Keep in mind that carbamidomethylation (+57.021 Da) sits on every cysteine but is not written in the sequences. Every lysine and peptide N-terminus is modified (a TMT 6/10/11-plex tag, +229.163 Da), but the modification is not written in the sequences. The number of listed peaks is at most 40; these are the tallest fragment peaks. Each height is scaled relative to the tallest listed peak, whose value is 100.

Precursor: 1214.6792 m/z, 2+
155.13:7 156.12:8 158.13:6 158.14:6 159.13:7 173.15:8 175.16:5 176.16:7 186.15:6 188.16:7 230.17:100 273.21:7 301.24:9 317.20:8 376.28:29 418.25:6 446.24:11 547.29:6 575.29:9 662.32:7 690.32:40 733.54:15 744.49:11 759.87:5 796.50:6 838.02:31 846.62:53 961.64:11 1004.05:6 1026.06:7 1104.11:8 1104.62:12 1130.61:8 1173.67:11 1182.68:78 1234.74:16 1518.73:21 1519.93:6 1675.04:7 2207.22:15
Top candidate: SEEDM[Oxidation]KGSEDLKK (prob. 99%)
PTMs: oxidation on M5; Elemental formula: C92[13C]16H182N20[15N]4O35S; Theoretical neutral mass: 2427.3338 Da; Precursor error: +4.1 ppm; Intensity explained: 69%; Bonds covered: 10 of 12; Measured neutral mass: 2427.344 Da; Order taken from the database: G7-E9
Assignments: whole tag 230.17, b1 317.20, y1 376.28, a2 418.25, b2 446.24, a3 547.29, b3 575.29, a4 662.32, b4 690.32, y2 733.54, y8²⁺ 796.50, y3 846.62, y4 961.64, b6-CH4SO 1130.61, prec-CH4SO²⁺ 1182.68, y7 1234.74, b10-CH4SO 1518.73, y9-CH4SO 1675.04

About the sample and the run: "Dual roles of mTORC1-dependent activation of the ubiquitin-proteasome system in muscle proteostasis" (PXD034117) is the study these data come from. Sample from Mus musculus. Experimental condition: material: skeletal muscle. Enzyme: trypsin. The mass spectrometer used for acquisition was Q Exactive HF.